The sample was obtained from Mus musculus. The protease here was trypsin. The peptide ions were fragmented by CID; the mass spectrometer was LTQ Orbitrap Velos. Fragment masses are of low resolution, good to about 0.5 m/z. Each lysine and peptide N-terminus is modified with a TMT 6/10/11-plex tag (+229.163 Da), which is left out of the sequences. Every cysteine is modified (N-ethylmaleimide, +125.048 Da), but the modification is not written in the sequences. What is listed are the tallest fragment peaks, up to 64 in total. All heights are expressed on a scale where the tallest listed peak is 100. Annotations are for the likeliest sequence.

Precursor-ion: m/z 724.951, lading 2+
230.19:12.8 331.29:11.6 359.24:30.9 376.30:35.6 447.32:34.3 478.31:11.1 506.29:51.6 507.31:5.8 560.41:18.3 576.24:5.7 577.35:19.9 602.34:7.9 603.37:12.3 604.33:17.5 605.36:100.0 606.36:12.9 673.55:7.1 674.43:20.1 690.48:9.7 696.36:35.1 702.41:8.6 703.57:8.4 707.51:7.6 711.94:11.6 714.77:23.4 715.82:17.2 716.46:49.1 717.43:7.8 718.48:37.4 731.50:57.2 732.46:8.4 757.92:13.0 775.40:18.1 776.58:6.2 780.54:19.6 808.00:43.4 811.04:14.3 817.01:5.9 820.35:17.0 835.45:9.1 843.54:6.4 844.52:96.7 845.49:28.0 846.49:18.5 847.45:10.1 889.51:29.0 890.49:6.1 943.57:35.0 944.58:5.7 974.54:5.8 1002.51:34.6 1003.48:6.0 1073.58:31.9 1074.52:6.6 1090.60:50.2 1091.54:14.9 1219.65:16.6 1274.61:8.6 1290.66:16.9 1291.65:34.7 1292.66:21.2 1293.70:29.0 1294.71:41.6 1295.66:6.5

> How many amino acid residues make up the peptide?
9 residues in total.

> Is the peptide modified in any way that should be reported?
No modification to report.

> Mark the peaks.
331.29: a1, 359.24: b1, 376.30: y1, 447.32: y2, 478.31: a2, 506.29: b2, 507.31: b2 M+1, 560.41: y3, 577.35: a3, 605.36: b3, 606.36: b3 M+1, 674.43: y4, 690.48: a4, 718.48: b4, 731.50: y5, 732.46: y5 M+1, 775.40: b5, 776.58: b5 M+1, 844.52: y6, 845.49: y6 M+1, 889.51: b6, 890.49: b6 M+1, 943.57: y7, 944.58: y7 M+1, 974.54: a7, 1002.51: b7, 1003.48: b7 M+1, 1073.58: b8, 1074.52: b8 M+1, 1090.60: y8, 1091.54: y8 M+1

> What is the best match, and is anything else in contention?
  EFVLGNLAK (0.99)

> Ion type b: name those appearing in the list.
b1, b2, b3, b4, b5, b6, b7 and b8.

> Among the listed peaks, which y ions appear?
y1, y2, y3, y4, y5, y6, y7 and y8.